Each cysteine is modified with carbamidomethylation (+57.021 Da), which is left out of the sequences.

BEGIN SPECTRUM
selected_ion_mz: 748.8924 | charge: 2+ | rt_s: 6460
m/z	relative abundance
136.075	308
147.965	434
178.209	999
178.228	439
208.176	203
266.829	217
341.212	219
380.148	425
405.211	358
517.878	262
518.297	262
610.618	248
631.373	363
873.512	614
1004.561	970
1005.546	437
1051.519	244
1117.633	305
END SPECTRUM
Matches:
- TDYLMK[+114.0429]ILTER 99%
Mods: a diglycine remnant of ubiquitin on K6
Precursor mass error: -0.1 ppm
Bond coverage: 6 of 10
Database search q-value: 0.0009
Cleavage: one end was not made by the enzyme
Annotated peaks: Y immonium 136.075 | b3 380.148 | y3 405.211 | y4 518.297 | y5 631.373 | y6 873.512 | y7 1004.561 | y8 1117.633

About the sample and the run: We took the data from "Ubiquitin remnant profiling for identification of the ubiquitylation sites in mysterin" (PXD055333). The sample material stems from Homo sapiens. Sample details: strain: HEK293T; material: cells; genotype: mysterin ATPase mutant (K2426A/K2775A) overexpression; extract: K-ε-GG ubiquitin remnant peptide enrichment. The digest was prepared with trypsin. These are HCD spectra acquired on Orbitrap Fusion Lumos.